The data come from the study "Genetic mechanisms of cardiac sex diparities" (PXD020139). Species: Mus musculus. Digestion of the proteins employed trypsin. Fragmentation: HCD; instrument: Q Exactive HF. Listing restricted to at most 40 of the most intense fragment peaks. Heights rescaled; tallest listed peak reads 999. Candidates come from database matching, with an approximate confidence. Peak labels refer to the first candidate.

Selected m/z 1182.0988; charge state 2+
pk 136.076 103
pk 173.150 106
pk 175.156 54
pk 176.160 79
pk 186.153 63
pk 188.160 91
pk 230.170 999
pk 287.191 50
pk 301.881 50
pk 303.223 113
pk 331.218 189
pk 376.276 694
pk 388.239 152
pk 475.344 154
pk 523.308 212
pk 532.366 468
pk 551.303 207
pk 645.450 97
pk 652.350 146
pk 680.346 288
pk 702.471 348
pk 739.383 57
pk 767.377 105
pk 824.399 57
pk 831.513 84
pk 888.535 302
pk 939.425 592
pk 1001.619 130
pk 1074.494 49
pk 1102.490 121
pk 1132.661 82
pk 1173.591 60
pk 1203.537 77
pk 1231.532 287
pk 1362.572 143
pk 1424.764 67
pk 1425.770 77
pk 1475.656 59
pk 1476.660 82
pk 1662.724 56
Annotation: y1 +K(+229.16) = 376.276, y2 +V = 475.344, y3 +G = 532.366, y4 +L = 645.450, y5 +G = 702.471, y6 +E = 831.513, y7 +G = 888.535, y8 +L = 1001.619, y9 +M = 1132.661, y11 +YE = 1424.764, b1 +(+229.16)-T = 331.218, b2 +G = 388.239, b3 +Y = 551.303, b4 +E = 680.346, b5 +S = 767.377, b6 +G = 824.399, b7 +D = 939.425, b8 +Y = 1102.490, b9 +E = 1231.532, b10 +M = 1362.572, b11 +L = 1475.656, a1 = 303.223, a3 = 523.308, a4 = 652.350, a5 = 739.383, a8 = 1074.494, a9 = 1203.537, precursor-NH3(2+) = 1173.591, Imm-Y = 136.076, cleaved tag = 230.170, y11 isotope = 1425.770, b11 isotope = 1476.660
Peptide call: (+229.16)-TGYESGDYEMLGEGLGVK(+229.16) [near certain]
Calculated monoisotopic mass: 2362.1768 Da | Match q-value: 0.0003 | Protein: Dynactin subunit 2 (Dctn2, Q99KJ8) | Organism: Mus musculus | Neutral mass: 2362.183 Da